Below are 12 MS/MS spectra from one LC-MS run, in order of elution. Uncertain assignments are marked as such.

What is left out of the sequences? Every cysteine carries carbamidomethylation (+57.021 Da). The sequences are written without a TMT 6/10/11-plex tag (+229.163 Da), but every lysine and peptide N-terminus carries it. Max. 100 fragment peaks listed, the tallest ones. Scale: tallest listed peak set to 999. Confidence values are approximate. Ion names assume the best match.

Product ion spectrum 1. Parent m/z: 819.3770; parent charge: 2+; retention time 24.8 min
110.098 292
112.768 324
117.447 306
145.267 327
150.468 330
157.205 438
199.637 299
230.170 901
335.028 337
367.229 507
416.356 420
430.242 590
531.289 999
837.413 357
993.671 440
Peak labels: 230.170 (intact tag); 367.229 (b1); 531.289 (y5)
Proposed sequence: HTNPSSSS[+79.9663]PGTRT, probability 0.45
Precursor neutral mass: 1636.739 Da

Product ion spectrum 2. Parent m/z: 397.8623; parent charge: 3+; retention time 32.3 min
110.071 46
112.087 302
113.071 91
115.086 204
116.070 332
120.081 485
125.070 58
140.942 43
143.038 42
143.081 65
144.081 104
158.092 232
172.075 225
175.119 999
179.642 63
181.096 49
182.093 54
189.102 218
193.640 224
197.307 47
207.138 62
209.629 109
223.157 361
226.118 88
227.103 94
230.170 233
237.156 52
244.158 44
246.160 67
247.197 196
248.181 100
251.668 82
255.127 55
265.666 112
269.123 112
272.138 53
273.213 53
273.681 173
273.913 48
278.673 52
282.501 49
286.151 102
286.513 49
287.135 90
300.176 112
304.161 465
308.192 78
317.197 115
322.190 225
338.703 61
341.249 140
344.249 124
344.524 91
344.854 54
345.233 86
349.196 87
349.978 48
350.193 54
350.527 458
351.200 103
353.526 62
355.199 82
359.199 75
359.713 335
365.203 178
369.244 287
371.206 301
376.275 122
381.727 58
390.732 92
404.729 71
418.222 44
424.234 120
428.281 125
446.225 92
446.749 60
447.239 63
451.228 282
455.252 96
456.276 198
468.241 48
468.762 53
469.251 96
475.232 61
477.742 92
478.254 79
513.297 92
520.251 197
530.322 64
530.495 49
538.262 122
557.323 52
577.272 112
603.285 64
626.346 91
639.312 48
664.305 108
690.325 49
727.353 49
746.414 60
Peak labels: 112.087 (immonium R-NH3); 120.081 (immonium F); 158.092 (y1-NH3); 175.119 (y1); 193.640 (b1++); 226.118 (y3++); 230.170 (intact tag); 237.156 (b2++); 278.673 (b3-H3PO4++); 286.151 (y2-H2O); 287.135 (y2-NH3); 304.161 (y2); 322.190 (b4-H3PO4++); 365.203 (prec-H3PO4+++); 451.228 (y3); 456.276 (b2-NH3); 520.251 (y4-H2O); 538.262 (y4)
Proposed sequence: RST[+79.9663]SFER, probability 0.70 or RS[+79.9663]TSFER, probability 0.15 or RSTS[+79.9663]FER, probability 0.10
The doubt is over which residue is modified.
Source protein: Band 4.1-like protein 5 (EPB41L5, Q9HCM4) | Precursor neutral mass: 1190.565 Da

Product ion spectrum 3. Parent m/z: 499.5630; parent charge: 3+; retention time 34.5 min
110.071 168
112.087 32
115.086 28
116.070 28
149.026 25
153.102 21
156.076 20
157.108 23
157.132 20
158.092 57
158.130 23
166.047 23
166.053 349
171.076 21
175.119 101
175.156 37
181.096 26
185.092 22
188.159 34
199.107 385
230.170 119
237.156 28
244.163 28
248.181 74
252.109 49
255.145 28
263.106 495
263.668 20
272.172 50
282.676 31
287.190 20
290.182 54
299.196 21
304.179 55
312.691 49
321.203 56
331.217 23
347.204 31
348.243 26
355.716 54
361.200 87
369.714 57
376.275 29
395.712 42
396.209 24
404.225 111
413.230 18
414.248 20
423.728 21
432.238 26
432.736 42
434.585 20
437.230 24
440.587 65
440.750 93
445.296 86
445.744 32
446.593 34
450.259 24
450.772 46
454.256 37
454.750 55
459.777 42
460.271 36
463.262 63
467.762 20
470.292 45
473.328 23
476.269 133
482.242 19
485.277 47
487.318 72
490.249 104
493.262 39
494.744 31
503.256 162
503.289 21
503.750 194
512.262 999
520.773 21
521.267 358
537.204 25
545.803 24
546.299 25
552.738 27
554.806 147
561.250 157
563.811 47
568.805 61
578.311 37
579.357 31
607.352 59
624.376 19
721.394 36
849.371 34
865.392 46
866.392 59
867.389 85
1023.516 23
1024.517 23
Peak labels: 110.071 (immonium H); 112.087 (immonium R-NH3); 166.053 (y1); 199.107 (y2-CH4SO); 230.170 (intact tag); 244.163 (b2++); 252.109 (int(HN)); 263.106 (y2); 304.179 (b3-NH3++); 312.691 (b3++); 331.217 (b1); 361.200 (b4-NH3++); 369.714 (b4++); 404.225 (b5-H3PO4++); 454.750 (b6-H3PO4++); 470.292 (b2-NH3); 487.318 (b2); 512.262 (b7-H3PO4++); 552.738 (b7-NH3++); 561.250 (b7++); 568.805 (b8-H3PO4++); 607.352 (b3-NH3); 624.376 (b3); 721.394 (b4-NH3); 1023.516 (b7-H3PO4); 1024.517 (b7-H3PO4 iso1)
Proposed sequence: TRHNS[+79.9663]TDLPM[+15.9949], probability 0.55 or TRHNST[+79.9663]DLPM[+15.9949], probability 0.40
The doubt is over which residue is modified.
Source protein: Fibroblast growth factor receptor substrate 2 (FRS2, Q8WU20) | Precursor neutral mass: 1495.667 Da

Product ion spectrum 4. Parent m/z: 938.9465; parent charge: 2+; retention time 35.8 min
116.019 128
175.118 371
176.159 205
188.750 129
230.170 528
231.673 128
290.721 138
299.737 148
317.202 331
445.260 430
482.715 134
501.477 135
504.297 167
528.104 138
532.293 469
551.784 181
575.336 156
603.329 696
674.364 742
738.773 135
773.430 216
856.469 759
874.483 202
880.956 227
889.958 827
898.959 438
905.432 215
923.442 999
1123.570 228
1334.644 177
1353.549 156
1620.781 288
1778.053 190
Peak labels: 175.118 (y1); 230.170 (intact tag); 317.202 (b1); 445.260 (b2); 504.297 (a3); 532.293 (b3); 575.336 (a4); 603.329 (b4); 674.364 (b5); 773.430 (b6); 856.469 (b7-H3PO4); 889.958 (prec-H3PO4++); 905.432 (y9-H2O); 923.442 (y9); 1334.644 (y14-H3PO4)
Proposed sequence: SQSAAVT[+79.9663]PSSTTSSTR, probability 0.55 or SQSAAVTPSS[+79.9663]TTSSTR, probability 0.05 or SQSAAVTPS[+79.9663]STTSSTR, probability 0.05 or SQSAAVTPSSTTSST[+79.9663]R, probability 0.05
The doubt is over which residue is modified.
Precursor neutral mass: 1875.878 Da

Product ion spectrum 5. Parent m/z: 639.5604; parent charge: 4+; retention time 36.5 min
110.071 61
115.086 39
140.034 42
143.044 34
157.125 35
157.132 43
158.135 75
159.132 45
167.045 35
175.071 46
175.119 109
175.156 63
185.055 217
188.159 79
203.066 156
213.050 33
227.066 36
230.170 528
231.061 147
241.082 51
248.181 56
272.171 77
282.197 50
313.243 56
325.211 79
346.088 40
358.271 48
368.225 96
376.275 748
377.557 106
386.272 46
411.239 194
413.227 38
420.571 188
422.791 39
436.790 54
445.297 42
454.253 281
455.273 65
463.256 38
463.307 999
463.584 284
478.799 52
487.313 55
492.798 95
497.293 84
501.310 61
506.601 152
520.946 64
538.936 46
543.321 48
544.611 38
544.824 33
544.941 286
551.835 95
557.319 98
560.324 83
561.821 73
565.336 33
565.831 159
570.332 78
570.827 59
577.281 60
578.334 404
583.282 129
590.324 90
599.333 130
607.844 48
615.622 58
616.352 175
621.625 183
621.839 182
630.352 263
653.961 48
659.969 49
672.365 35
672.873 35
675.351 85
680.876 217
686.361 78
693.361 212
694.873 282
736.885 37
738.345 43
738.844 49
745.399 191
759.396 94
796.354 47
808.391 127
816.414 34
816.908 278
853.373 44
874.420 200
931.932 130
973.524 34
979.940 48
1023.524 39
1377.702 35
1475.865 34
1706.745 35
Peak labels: 175.071 (int(DS-CO)); 185.055 (int(DS-H2O)); 203.066 (int(DS)); 230.170 (intact tag); 231.061 (int(DD)); 346.088 (int(DDD)); 376.275 (y1); 377.557 (b5+++); 386.272 (b1); 420.571 (b6+++); 436.790 (b3++); 445.297 (y2-H2O); 463.307 (y2); 463.584 (b7+++); 492.798 (b4-NH3++); 501.310 (b4++); 506.601 (b8+++); 544.941 (b9+++); 557.319 (b5-NH3++); 560.324 (y3-H2O); 565.831 (b5++); 578.334 (y3); 583.282 (b10+++); 616.352 (int(KEE)); 621.625 (b11+++); 621.839 (b6-NH3++); 630.352 (b6++); 659.969 (b12+++); 675.351 (y4-H2O); 686.361 (b7-NH3++); 693.361 (y4); 694.873 (b7++); 759.396 (b8++); 808.391 (y5); 816.908 (b9++); 874.420 (b10++); 931.932 (b11++)
Proposed sequence: RKEEEEEEDDDDDSK, probability 0.99
Formula: C95[13C]12H170N23[15N]3O45 | Theoretical neutral mass: 2554.2127 Da | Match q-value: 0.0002 | Source protein: Chromodomain-helicase-DNA-binding protein 4 (CHD4, Q14839) | Precursor neutral mass: 2554.212 Da | Order not shown by the fragments: K2-E3

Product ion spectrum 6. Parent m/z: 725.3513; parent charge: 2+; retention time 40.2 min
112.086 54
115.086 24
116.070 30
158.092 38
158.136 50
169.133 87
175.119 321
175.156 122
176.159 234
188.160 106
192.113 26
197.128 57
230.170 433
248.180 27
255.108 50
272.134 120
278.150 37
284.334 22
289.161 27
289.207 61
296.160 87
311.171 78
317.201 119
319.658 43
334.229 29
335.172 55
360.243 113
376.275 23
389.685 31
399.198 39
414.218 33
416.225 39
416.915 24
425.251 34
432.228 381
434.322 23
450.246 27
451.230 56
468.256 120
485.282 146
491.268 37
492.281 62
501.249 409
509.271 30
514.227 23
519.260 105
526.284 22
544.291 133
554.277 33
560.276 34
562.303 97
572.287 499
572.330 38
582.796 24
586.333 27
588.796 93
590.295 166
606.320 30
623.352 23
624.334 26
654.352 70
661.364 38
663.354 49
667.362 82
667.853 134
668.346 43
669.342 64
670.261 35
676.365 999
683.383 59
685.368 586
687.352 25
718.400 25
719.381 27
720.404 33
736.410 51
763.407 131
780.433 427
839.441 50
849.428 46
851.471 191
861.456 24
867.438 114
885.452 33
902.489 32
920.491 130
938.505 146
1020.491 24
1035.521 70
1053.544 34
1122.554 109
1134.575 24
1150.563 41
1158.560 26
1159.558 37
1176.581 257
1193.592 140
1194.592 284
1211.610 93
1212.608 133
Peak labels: 112.086 (immonium R-NH3); 158.092 (y1-NH3); 169.133 (int(PV-CO)); 175.119 (y1); 197.128 (int(PV)); 230.170 (intact tag); 272.134 (y2-NH3); 278.150 (int(PPT-H2O)); 289.161 (y2); 289.207 (a1); 296.160 (int(PPT)); 311.171 (int(PVN)); 317.201 (b1); 414.218 (b2-H2O); 432.228 (b2); 468.256 (y4-NH3); 485.282 (y4); 492.281 (int(PPTPV)); 501.249 (b3-H3PO4); 509.271 (int(PTPVN)); 572.287 (b4-H3PO4); 586.333 (y5); 606.320 (int(PPTPVN)); 669.342 (b5-H3PO4); 670.261 (b4); 676.365 (prec-H3PO4++); 683.383 (y6); 763.407 (y7-NH3); 780.433 (y7); 851.471 (y8); 867.438 (b7-H3PO4); 920.491 (y9-H3PO4); 1035.521 (y10-H3PO4)
Proposed sequence: SDS[+79.9663]APPTPVNR, probability 0.99
Formula: C55[13C]4H98N16[15N]O23P | Theoretical neutral mass: 1448.6864 Da | Source protein: Ral GTPase-activating protein subunit beta (RALGAPB, Q86X10) | Precursor neutral mass: 1448.688 Da | Order not shown by the fragments: P8-V9

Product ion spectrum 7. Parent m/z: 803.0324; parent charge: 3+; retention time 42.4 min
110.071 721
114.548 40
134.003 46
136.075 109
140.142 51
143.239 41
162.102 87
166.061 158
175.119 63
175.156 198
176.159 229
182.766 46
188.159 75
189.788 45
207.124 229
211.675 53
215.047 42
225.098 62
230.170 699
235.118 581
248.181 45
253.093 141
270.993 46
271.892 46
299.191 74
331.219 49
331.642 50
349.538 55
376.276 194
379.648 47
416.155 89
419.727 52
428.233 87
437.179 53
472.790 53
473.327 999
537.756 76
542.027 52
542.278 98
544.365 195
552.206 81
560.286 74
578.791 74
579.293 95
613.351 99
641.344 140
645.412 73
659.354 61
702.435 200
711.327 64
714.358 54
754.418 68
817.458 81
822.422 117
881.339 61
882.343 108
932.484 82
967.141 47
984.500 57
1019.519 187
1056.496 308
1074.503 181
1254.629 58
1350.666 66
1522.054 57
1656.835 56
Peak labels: 110.071 (immonium H); 136.075 (immonium Y); 207.124 (int(PH-CO)); 225.098 (int(HD-CO)); 230.170 (intact tag); 235.118 (int(PH)); 253.093 (int(HD)); 376.276 (y1); 416.155 (int(YHD)); 428.233 (b2-H2O); 473.327 (y2); 537.756 (b8++); 542.278 (b4-H2O); 544.365 (y3); 560.286 (b4); 641.344 (b5-H2O); 645.412 (y4); 659.354 (b5); 702.435 (y5); 817.458 (y6); 822.422 (b6); 932.484 (y7); 1056.496 (b8-H2O); 1074.503 (b8)
Proposed sequence: SEGGVYHDPHS[+79.9663]DDGTAPK, probability 0.80 or S[+79.9663]EGGVYHDPHSDDGTAPK, probability 0.05
The doubt is over which residue is modified.
Source protein: Cyclin-dependent kinase-like 5 (CDKL5, O76039) | Precursor neutral mass: 2406.075 Da

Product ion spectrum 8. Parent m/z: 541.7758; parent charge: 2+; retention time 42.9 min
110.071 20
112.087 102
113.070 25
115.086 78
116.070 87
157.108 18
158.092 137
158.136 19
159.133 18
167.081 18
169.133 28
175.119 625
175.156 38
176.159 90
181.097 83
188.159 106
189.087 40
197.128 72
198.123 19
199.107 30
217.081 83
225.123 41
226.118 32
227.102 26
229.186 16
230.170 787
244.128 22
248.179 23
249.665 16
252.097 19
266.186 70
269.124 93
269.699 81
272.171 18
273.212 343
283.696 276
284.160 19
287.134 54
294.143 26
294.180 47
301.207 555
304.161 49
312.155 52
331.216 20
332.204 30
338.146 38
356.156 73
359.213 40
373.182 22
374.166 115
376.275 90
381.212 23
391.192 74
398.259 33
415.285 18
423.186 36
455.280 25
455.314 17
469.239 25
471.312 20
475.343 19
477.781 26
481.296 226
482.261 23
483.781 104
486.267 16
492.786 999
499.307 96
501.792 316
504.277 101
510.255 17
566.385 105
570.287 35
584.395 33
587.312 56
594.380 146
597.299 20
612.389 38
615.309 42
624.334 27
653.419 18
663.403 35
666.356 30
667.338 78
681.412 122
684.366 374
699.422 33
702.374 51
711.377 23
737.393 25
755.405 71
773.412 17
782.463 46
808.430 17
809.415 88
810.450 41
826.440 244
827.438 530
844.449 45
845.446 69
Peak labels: 112.087 (immonium R-NH3); 157.108 (y1-H2O); 158.092 (y1-NH3); 175.119 (y1); 189.087 (int(SE-CO)); 217.081 (int(SE)); 230.170 (intact tag); 244.128 (y4-NH3++); 273.212 (a1); 287.134 (y2-NH3); 301.207 (b1); 304.161 (y2); 373.182 (y3-H2O); 374.166 (y3-NH3); 391.192 (y3); 398.259 (b2); 481.296 (b3-H3PO4); 486.267 (y4-H2O); 492.786 (prec-H3PO4++); 504.277 (y4); 587.312 (y5-H3PO4); 594.380 (b4-H3PO4); 681.412 (b5-H3PO4); 684.366 (y6-H3PO4); 810.450 (b6-H3PO4)
Proposed sequence: APT[+79.9663]ISER, probability 0.98
Formula: C40[13C]4H77N11[15N]O17P | Theoretical neutral mass: 1081.5372 Da | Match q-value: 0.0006 | Source protein: Serine/threonine-protein kinase OSR1 (OXSR1, O95747) | Precursor neutral mass: 1081.537 Da | Order not shown by the fragments: none

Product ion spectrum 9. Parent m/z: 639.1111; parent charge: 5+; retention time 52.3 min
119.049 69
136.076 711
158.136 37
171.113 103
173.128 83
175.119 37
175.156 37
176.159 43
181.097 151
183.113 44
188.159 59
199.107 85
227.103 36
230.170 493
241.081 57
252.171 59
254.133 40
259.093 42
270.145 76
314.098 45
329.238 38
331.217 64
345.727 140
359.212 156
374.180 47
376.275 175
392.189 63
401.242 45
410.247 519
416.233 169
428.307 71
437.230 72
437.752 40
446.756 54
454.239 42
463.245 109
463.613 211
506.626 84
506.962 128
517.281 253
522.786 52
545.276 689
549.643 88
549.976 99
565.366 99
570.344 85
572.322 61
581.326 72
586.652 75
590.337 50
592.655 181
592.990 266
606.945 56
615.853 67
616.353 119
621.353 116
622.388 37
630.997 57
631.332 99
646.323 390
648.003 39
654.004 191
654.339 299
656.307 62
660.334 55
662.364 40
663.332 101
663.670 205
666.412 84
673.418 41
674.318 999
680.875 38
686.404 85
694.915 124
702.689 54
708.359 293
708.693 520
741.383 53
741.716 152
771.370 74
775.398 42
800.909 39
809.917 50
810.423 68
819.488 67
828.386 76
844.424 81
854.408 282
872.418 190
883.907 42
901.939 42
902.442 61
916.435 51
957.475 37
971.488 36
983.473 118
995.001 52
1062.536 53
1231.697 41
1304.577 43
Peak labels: 136.076 (immonium Y); 171.113 (int(PT-CO)); 181.097 (int(PT-H2O)); 199.107 (int(PT)); 227.103 (int(EP)); 230.170 (intact tag); 241.081 (int(EE-H2O)); 259.093 (int(EE)); 331.217 (a1); 345.727 (y4++); 359.212 (b1); 376.275 (y1); 401.242 (y5-H2O++); 410.247 (y5++); 416.233 (b2); 463.613 (y8+++); 506.626 (y9+++); 506.962 (y9+++ iso1); 517.281 (a3); 545.276 (b3); 549.643 (y10+++); 549.976 (y10+++ iso1); 570.344 (int(PKD)); 592.655 (y11+++); 592.990 (y11+++ iso1); 630.997 (y12+++); 631.332 (y12+++ iso1); 646.323 (a4); 656.307 (b4-H2O); 673.418 (y4-NH3); 674.318 (b4); 686.404 (y8-NH3++); 694.915 (y8++); 771.370 (b5); 819.488 (y5); 844.424 (a6); 854.408 (b6-H2O); 872.418 (b6); 971.488 (b7)
Proposed sequence: EGEEPTVYS[+79.9663]DEEEPKDESARK, probability 0.75 or EGEEPTVY[+79.9663]SDEEEPKDESARK, probability 0.20
The doubt is over which residue is modified.
Source protein: Membrane-associated progesterone receptor component 1 (PGRMC1, O00264) | Precursor neutral mass: 3190.519 Da

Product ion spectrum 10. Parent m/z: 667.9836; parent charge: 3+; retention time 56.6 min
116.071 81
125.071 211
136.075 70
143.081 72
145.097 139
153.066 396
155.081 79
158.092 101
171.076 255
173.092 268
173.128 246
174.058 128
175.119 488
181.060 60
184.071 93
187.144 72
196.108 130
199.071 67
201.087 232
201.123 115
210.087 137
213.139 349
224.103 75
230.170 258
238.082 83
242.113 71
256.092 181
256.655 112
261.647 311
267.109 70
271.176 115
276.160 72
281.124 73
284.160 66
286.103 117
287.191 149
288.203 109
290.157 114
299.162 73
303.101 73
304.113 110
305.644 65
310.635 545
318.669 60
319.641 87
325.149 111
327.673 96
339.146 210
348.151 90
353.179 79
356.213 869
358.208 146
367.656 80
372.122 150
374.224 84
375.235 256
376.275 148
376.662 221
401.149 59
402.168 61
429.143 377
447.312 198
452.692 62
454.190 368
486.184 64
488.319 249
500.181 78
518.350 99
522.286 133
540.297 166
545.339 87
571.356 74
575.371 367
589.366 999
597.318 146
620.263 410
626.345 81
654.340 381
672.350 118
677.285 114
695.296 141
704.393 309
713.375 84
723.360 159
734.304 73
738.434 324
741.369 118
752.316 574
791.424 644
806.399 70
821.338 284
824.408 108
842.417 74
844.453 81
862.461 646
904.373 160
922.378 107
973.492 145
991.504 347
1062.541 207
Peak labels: 145.097 (int(TA-CO)); 155.081 (int(TA-H2O)); 158.092 (y1-NH3); 173.092 (int(TA)); 173.128 (int(LS-CO)); 175.119 (y1); 201.087 (int(AE)); 201.123 (int(LS)); 224.103 (int(PSG-H2O)); 230.170 (intact tag); 242.113 (int(PSG)); 271.176 (y2-NH3); 286.103 (int(SDT-H2O)); 287.191 (b1); 288.203 (y2); 304.113 (int(SDT)); 356.213 (b2-H3PO4); 358.208 (y3-NH3); 375.235 (y3); 454.190 (b2); 488.319 (y4); 540.297 (b4-H3PO4); 571.356 (y5-H2O); 589.366 (y5); 597.318 (b5-H3PO4); 620.263 (b4-H2O); 654.340 (b6-H3PO4); 677.285 (b5-H2O); 695.296 (b5); 704.393 (y6); 734.304 (b6-H2O); 741.369 (b7-H3PO4); 752.316 (b6); 791.424 (y7); 821.338 (b7-H2O); 842.417 (b8-H3PO4); 844.453 (y8-H2O); 862.461 (y8); 922.378 (b8-H2O); 973.492 (y9-H2O); 991.504 (y9); 1062.541 (y10)
Proposed sequence: GS[+79.9663]PSGGSTAEASDTLSIR, probability 0.99
Formula: C75[13C]4H134N22[15N]O35P | Theoretical neutral mass: 2000.9255 Da | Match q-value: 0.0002 | Source protein: NHS-like protein 3 (NHSL3, Q9P206) | Precursor neutral mass: 2000.929 Da | Order not shown by the fragments: P3-G5, S7-T8

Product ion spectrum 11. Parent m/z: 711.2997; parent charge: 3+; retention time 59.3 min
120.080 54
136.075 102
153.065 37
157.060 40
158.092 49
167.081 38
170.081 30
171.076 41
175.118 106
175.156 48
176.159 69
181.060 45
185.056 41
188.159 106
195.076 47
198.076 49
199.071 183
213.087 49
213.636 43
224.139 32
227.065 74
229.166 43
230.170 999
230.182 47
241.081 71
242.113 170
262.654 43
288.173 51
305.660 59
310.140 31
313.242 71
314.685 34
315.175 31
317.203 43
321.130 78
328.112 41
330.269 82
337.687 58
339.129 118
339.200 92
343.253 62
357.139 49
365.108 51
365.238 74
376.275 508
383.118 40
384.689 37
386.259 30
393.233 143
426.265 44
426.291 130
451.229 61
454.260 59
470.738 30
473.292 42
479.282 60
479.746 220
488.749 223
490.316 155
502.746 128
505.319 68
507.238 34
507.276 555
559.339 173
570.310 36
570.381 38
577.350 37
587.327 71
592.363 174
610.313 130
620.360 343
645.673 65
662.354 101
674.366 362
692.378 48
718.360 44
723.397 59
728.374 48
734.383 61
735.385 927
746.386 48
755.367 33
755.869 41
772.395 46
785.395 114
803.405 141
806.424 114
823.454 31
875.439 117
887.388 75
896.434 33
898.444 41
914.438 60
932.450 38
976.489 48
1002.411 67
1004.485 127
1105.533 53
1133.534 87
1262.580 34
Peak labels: 136.075 (immonium Y); 230.170 (intact tag); 337.687 (y4-H3PO4++); 365.238 (a1); 376.275 (y1); 393.233 (b1); 473.292 (y2-NH3); 479.282 (a2); 490.316 (y2); 507.276 (b2); 559.339 (y3-H3PO4); 592.363 (a3); 620.360 (b3); 674.366 (y4-H3PO4); 718.360 (b4-NH3); 735.385 (b4); 803.405 (y5-H3PO4); 806.424 (b5); 875.439 (b6-H3PO4); 932.450 (y6-H3PO4); 1004.485 (b7-H3PO4); 1133.534 (b8-H3PO4); 1262.580 (b9-H3PO4)
Proposed sequence: YNLDAS[+79.9663]EEEDS[+79.9663]NK, probability 0.99
Formula: C77[13C]8H134N18[15N]2O39P2 | Theoretical neutral mass: 2130.8801 Da | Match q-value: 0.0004 | Source protein: Zinc finger Ran-binding domain-containing protein 2 (ZRANB2, O95218) | Precursor neutral mass: 2130.877 Da | Order not shown by the fragments: S6-S11

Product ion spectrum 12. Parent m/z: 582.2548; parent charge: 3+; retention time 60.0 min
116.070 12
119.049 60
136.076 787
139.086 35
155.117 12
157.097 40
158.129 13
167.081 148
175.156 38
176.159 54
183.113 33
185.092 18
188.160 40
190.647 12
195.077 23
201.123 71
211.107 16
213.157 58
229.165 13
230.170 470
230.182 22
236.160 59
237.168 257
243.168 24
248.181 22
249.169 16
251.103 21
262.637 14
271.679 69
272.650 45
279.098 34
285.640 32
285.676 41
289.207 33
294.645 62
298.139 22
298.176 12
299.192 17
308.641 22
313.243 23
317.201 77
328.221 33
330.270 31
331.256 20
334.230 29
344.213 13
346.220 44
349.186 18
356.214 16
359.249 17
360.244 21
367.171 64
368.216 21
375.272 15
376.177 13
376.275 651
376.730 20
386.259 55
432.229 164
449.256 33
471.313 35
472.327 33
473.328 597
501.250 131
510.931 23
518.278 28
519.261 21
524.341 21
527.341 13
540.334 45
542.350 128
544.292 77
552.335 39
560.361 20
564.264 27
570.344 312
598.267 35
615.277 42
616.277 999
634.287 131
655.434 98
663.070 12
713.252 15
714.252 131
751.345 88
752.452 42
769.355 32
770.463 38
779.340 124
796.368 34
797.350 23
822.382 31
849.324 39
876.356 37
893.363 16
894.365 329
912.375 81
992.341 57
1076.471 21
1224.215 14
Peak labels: 136.076 (immonium Y); 230.170 (intact tag); 237.168 (y2++); 251.103 (int(DY-CO)); 271.679 (y3-H3PO4++); 279.098 (int(DY)); 289.207 (a1); 317.201 (b1); 328.221 (y4-H3PO4++); 359.249 (y1-NH3); 376.275 (y1); 432.229 (b2); 473.328 (y2); 501.250 (b3-H3PO4); 542.350 (y3-H3PO4); 616.277 (b4-H3PO4); 655.434 (y4-H3PO4); 714.252 (b4); 770.463 (y5-H3PO4); 779.340 (b5-H3PO4); 894.365 (b6-H3PO4); 992.341 (b6)
Proposed sequence: SDS[+79.9663]DYDLS[+79.9663]PK, probability 0.99
Formula: C63[13C]8H113N13[15N]2O31P2 | Theoretical neutral mass: 1743.7411 Da | Precursor neutral mass: 1743.743 Da | Order not shown by the fragments: S3-D4, Y5-D6, L7-S8

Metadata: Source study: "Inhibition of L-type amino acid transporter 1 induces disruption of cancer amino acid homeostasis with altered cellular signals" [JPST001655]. Sample species: Homo sapiens. Sample details: material: biliary tract cancer cells; strain: KKU-100; time: 30 min; extract: Fe(III)-IMAC phosphopeptide enrichment. The sample was digested using trypsin. Which instrument? Q Exactive.